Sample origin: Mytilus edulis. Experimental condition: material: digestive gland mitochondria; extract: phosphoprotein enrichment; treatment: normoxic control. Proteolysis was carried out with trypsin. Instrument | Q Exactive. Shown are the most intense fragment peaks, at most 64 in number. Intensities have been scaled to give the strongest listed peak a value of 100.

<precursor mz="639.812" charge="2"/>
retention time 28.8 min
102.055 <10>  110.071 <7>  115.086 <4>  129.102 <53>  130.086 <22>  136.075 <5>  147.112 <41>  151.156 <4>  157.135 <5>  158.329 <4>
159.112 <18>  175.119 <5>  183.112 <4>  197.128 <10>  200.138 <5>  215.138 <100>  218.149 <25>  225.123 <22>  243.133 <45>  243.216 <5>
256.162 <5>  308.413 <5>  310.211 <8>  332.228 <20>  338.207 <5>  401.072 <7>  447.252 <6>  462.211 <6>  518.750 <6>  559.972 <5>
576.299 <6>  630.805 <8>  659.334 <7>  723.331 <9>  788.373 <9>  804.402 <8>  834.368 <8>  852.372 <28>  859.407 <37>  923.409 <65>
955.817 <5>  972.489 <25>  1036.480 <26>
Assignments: a1 = 102.055; y1-18 = 129.102; y1-17 = 130.086; y1 = 147.112; a2 = 215.138; b2-18 = 225.123; b2 = 243.133; y3 = 332.228; b3-18 = 338.207; y4 = 447.252; y8(2+) = 462.211; y9(2+) = 518.750; y5 = 576.299; p-18(2+) = 630.805; y6-64 = 659.334; y6 = 723.331; y7-64 = 788.373; y7-18 = 834.368; y7 = 852.372; y8-64 = 859.407; y8 = 923.409; y9-64 = 972.489
Leading candidate: ELIAEM(+15.99)EDGKK
Probability correct: 99%
Close rivals: none close
PTMs: oxidation on M6
Intensity explained: 76%
Backbone bonds with an ion: 8 of 10
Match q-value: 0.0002
Stretches of unproven order: E1-L2, G9-K10